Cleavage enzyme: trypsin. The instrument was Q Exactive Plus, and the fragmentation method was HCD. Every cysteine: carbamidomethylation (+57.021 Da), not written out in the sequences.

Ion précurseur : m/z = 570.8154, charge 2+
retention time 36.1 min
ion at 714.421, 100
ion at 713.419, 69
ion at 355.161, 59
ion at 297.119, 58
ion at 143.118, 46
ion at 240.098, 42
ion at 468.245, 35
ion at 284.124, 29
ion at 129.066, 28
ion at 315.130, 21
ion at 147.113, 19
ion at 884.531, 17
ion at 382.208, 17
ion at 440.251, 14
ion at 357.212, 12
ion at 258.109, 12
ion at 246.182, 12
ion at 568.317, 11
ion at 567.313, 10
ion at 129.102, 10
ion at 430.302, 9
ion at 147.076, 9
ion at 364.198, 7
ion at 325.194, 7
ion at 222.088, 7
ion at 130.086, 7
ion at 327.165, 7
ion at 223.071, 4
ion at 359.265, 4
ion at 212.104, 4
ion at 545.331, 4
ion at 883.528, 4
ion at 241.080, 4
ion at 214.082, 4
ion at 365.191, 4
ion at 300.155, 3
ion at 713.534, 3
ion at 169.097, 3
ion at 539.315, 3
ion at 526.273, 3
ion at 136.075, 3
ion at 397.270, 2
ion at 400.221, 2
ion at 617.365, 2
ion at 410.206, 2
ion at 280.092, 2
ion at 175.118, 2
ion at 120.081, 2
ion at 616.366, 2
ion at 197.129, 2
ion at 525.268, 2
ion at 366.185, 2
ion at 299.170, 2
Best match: EQGIPADAIVK, probability 0.50 or EQGLPADAIVK, probability 0.50
Annotation for the leading candidate: y1-H2O 129.102 | y1-NH3 130.086 | y1 147.113 | b2-H2O 240.098 | b2-NH3 241.080 | y2 246.182 | b2 258.109 | PAD internal 284.124 | b3-H2O 297.119 | QGI internal 299.170 | DAI internal 300.155 | b3 315.130 | PADA internal 355.161 | y7^2 357.212 | y3 359.265 | b4-H2O 410.206 | y4 430.302 | PADAI internal 468.245 | b5 525.268 | y5 545.331 | PADAIV internal 567.313 | y6 616.366 | y7 713.419 | y9 883.528